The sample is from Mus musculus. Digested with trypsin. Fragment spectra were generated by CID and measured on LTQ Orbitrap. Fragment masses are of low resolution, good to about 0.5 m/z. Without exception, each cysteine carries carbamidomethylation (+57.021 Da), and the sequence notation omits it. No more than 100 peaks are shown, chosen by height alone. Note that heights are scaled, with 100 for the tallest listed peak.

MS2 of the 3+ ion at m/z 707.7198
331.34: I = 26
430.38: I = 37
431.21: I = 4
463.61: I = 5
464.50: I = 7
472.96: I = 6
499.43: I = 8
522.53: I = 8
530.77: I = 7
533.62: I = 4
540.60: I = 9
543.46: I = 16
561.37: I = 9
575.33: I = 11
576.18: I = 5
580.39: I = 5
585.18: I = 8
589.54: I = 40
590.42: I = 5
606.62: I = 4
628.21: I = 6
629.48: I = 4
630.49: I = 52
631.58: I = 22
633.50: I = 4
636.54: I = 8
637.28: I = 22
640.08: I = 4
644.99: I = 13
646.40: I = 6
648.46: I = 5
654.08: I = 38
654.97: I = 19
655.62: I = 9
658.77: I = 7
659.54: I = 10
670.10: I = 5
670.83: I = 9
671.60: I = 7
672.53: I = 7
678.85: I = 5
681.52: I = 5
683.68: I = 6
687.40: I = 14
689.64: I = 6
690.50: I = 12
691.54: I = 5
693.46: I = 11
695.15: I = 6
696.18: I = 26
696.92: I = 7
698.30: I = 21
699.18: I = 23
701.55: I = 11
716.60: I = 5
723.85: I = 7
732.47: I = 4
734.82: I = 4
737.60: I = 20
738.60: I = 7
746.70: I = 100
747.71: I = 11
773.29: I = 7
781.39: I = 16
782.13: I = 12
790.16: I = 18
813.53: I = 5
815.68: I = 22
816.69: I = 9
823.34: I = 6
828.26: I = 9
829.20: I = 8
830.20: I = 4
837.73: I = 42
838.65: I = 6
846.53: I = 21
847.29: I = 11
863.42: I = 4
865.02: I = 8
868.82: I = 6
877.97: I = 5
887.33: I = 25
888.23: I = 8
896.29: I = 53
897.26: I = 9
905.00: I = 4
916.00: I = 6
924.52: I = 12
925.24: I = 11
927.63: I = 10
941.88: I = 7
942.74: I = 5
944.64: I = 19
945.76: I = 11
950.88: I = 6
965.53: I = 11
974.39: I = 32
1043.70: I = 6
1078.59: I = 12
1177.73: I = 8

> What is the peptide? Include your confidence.
KGTVLCGPPPAVENASLVGVR
Posterior probability: 99%

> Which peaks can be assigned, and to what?
y3+ (331.34), y4+ (430.38), y5+ (543.46), y6+ (630.49), y7+ (701.55), y8+ (815.68), y9+ (944.64), y10+ (1043.70), y10++ (522.53), y12++ (606.62), b5+ (499.43), b6+ (659.54), b7+ (716.60), b8+ (813.53), b11+ (1078.59), b12+ (1177.73), b12++ (589.54), b13++ (654.08), b15++ (746.70), b16++ (790.16), b17++ (846.53), b18++ (896.29), b19++ (924.52), b20++ (974.39), y9-NH3+ (927.63), b13-H2O++ (644.99), b15-H2O++ (737.60), b17-H2O++ (837.73), y4+ 13C (431.21), y6+ 13C (631.58), y8+ 13C (816.69), y9+ 13C (945.76)

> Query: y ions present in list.
y3, y4, y5, y6, y7, y8, y9, y10 and y12.

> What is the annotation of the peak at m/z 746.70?
The ion b15++ accounts for m/z 746.70: the first 15 residues (KGTVLCGPPPAVENA), charge 2+.

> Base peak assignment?
Identity of m/z 746.70: b15++ - the first 15 residues (KGTVLCGPPPAVENA), charge 2+.